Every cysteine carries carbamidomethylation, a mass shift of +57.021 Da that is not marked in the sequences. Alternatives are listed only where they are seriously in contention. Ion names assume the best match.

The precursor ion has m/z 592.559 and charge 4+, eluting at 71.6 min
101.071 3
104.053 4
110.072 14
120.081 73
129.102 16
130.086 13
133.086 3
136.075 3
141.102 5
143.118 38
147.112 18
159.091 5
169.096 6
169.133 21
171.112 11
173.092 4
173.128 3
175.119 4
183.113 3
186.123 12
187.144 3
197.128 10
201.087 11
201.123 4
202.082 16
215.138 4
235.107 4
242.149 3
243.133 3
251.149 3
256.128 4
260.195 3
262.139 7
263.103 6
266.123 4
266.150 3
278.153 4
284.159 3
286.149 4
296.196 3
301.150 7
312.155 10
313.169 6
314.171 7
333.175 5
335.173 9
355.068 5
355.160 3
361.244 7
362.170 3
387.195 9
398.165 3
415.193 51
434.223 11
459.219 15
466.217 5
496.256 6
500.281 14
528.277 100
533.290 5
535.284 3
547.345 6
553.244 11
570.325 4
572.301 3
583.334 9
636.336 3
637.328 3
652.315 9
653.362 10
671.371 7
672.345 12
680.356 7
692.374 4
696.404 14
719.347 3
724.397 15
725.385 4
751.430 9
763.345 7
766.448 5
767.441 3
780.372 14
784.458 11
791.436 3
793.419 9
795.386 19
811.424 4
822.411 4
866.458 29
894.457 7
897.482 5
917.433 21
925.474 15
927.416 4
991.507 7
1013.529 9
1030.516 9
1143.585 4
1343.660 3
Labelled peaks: {"528.277": "b4", "415.193": "b3", "143.118": "internal VA-CO", "169.133": "internal PV-CO", "917.433": "y8", "147.112": "y1", "202.082": "internal SN", "129.102": "y1-H2O", "724.397": "b6", "459.219": "y8 2+", "925.474": "b8", "110.072": "Imm-H", "500.281": "a4", "780.372": "y7", "696.404": "a6", "130.086": "y1-NH3", "672.345": "y12 2+", "201.087": "internal AE", "553.244": "y5", "171.112": "internal VA", "197.128": "internal PV", "387.195": "a3", "652.315": "y6", "335.173": "y3", "793.419": "b7-H2O", "1030.516": "y9", "314.171": "internal AEL", "301.150": "internal VSN", "763.345": "y7-NH3", "313.169": "b5 2+", "897.482": "a8", "466.217": "y4", "811.424": "b7", "173.092": "internal AE-CO", "256.128": "b4-NH3 2+", "104.053": "Imm-M", "266.123": "internal HQ", "822.411": "y15 2+", "278.153": "y2", "286.149": "b2", "215.138": "internal EI-CO", "572.301": "y10 2+", "251.149": "internal LH", "398.165": "b3-NH3", "284.159": "internal PVS", "243.133": "internal EI", "266.150": "internal PVS-H2O", "101.071": "Imm-Q"}
Candidates:
#1 REEIPVSNVAELLHQVSMGMK: almost certain
Modified residues: none; Elemental formula: C101H171N29O32S2; Theoretical neutral mass: 2366.2086 Da; Share of listed intensity explained: 61%; Organism: Homo sapiens; Observed mass: 2366.207 Da; Residues the ladder does not order: R1-E2, A10-E11

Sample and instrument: This one is from Homo sapiens. Cytoplasmic protein fraction of SW480 cells; shotgun bottom-up proteomics on a Q Exactive. The protein sample was treated with trypsin for digestion. Precursor fragmentation: HCD.